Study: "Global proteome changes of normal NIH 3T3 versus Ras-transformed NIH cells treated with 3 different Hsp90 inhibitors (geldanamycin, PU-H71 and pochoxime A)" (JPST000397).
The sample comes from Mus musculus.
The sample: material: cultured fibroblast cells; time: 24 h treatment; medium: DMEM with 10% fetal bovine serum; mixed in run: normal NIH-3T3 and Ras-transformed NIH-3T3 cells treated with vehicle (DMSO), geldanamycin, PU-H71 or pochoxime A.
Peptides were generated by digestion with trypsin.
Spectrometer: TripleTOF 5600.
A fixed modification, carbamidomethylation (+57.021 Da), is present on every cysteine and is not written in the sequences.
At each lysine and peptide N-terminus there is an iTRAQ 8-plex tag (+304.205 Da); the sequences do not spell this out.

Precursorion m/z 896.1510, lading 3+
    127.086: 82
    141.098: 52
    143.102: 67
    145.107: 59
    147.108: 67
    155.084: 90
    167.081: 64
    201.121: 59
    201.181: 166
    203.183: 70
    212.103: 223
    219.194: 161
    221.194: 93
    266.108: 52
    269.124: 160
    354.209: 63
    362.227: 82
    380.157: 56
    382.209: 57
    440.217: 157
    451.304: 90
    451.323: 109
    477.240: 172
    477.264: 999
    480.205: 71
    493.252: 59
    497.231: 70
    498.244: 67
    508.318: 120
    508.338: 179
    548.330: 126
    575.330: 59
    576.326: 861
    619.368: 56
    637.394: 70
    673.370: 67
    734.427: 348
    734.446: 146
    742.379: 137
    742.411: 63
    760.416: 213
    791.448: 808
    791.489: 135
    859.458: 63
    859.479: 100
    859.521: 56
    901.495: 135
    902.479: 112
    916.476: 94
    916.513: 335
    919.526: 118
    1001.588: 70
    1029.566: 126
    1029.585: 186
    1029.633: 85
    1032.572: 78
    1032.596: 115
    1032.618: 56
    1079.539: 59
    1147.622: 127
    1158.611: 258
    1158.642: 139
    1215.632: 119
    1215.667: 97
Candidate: GDVPSVGLEGPNIDLQGPEGK, secure
Modified residues: only the fixed ones | Theoretical neutral mass: 2685.4435 Da | Precursor error: -4.6 ppm | Cleavages seen: 17 of 20 | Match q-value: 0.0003 | Source protein: AHNAK nucleoprotein (Ahnak, E9Q616) | Protein positions: 4990-5010 | Protein's organism: Mus musculus | Measured neutral mass: 2685.431 Da | Stretches of unproven order: G1-D2, P11-I13
Fragment annotation: 451.32 = y1, 508.34 = y2, 637.39 = y3, 734.43 = y4, 791.45 = y5, 919.53 = y6, 1032.60 = y7, 1147.62 = y8, 477.26 = b2, 576.33 = b3, 673.37 = b4, 760.42 = b5, 859.48 = b6, 916.51 = b7, 1029.59 = b8, 1158.64 = b9, 1215.67 = b10, 619.37 = y3-H2O, 901.50 = y6-H2O, 902.48 = y6-NH3, 742.41 = b5-H2O, 548.33 = a3, 1001.59 = a8, 212.10 = internal PN, 269.12 = internal GPN, 382.21 = internal GPNI